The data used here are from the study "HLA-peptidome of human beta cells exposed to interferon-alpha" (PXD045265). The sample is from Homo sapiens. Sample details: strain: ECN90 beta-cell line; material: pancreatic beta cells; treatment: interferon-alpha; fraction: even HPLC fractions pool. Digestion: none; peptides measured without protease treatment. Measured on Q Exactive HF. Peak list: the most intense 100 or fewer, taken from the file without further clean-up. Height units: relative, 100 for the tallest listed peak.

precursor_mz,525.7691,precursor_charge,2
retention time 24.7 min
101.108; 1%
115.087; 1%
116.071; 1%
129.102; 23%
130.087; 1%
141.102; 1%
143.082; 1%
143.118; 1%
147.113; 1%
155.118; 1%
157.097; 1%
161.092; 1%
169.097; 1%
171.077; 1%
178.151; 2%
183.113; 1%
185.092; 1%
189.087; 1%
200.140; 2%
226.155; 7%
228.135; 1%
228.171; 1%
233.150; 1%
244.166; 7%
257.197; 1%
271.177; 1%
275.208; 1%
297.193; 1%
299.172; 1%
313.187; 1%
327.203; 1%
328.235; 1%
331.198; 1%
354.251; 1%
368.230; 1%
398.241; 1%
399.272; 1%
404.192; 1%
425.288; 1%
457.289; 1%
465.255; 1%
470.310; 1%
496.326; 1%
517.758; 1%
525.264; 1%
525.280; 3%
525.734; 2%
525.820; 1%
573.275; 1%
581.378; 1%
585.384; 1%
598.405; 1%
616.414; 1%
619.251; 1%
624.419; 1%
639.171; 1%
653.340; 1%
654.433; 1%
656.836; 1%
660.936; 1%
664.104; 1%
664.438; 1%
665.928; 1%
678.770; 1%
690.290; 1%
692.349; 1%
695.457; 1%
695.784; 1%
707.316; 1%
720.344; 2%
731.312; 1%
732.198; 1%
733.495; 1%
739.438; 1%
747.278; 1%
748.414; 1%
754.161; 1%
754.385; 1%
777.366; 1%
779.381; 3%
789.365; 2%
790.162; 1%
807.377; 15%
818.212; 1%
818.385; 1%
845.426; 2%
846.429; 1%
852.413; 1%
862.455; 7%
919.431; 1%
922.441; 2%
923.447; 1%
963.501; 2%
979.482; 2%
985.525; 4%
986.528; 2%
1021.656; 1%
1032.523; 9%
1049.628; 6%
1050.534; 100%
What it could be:
* STNNRFSPK (high)
PTMs: none; Elemental formula: C44H71N15O15; Mass error: -1.7 ppm; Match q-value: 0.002; Observed mass: 1049.524 Da; Stretches of unproven order: N4-R5
Explained peaks: immonium K 101.108, y(1)-H2O 129.102, y(1)-NH3 130.087, y(1) 147.113, a(2) 161.092, b(2)-H2O 171.077, b(2) 189.087, y(2)-H2O 226.155, y(2) 244.166, y(3)-H2O 313.187, y(3) 331.198, b(7) 2+ 404.192, b(5) 573.275, a(6) 692.349, b(6) 720.344, y(6) 748.414, a(7) 779.381, b(7)-H2O 789.365, b(7) 807.377, y(7)-NH3 845.426, y(7)-NH3 isotope 846.429, y(7) 862.455, y(8) 963.501, parent 1050.534